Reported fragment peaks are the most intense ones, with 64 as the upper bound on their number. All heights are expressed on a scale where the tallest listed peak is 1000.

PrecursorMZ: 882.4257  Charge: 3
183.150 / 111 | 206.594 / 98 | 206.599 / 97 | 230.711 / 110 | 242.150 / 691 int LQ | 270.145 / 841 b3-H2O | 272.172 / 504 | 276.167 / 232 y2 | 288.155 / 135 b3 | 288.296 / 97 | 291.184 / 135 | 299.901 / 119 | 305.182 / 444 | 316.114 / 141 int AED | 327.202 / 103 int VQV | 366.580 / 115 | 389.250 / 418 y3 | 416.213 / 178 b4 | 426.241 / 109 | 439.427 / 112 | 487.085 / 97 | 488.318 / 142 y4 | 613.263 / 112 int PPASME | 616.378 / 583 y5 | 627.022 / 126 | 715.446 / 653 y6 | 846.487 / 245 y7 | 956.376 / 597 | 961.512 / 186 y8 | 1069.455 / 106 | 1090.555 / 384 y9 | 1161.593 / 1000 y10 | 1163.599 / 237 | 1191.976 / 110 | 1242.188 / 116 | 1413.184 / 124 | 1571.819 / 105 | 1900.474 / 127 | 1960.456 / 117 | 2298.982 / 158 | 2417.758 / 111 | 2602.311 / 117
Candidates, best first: {"SSLQPPASMENNDIAEDMVQVLTR": 0.90}
Mods: none; Precursor error: +3.0 ppm; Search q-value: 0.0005; Neutral mass: 2644.255 Da

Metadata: Enzyme used for proteolysis: trypsin. Measurements were performed with Q Exactive as the instrument.